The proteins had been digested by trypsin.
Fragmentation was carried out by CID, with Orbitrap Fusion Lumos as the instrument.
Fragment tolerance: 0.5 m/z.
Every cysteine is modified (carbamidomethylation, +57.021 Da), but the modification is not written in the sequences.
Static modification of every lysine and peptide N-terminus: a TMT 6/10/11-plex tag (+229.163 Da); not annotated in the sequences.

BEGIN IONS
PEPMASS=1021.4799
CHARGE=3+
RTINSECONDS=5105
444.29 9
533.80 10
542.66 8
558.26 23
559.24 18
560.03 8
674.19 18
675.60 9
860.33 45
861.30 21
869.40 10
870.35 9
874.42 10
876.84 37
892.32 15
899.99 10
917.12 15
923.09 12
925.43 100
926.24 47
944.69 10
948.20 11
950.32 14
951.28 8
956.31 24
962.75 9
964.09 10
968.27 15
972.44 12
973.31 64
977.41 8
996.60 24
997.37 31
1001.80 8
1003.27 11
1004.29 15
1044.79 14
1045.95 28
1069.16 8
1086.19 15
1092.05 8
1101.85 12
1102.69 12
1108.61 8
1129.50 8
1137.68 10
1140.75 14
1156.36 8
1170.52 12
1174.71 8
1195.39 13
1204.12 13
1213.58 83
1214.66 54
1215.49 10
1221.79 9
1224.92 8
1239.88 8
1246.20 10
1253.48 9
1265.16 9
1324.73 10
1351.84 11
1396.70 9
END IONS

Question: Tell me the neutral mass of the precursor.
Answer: 3061.418 Da. Working: subtract the proton mass 1.00728 from the m/z, then multiply by 3.

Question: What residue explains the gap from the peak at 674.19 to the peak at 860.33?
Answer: Spacing 186.14 -> tryptophan (W), residue mass 186.08.

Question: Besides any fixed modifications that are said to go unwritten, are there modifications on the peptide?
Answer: Yes, report phosphorylation on S11.

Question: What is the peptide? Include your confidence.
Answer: QTVPDVNTEPS[+79.9663]QNEQIIWDDPTAR - fairly confident

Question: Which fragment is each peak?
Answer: 444.29 y4; 558.26 b3; 559.24 y5; 674.19 y6; 860.33 y7; 861.30 y7 13C; 869.40 b6; 876.84 y14^2; 925.43 y15^2; 973.31 y8; 996.60 b16-H3PO4^2; 1045.95 b16^2; 1213.58 b9; 1214.66 b9 13C; 1253.48 y21^2 or y22-H3PO4^2

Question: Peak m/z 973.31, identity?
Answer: The peak at m/z 973.31 is the ion y8, which here means the last 8 residues (IWDDPTAR), charge 1+.

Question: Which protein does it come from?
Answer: DNA topoisomerase 2-binding protein 1 (TOPBP1, Q92547), residues 1128 to 1151.

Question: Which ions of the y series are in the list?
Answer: y4, y5, y6, y7, y8, y14 and y15.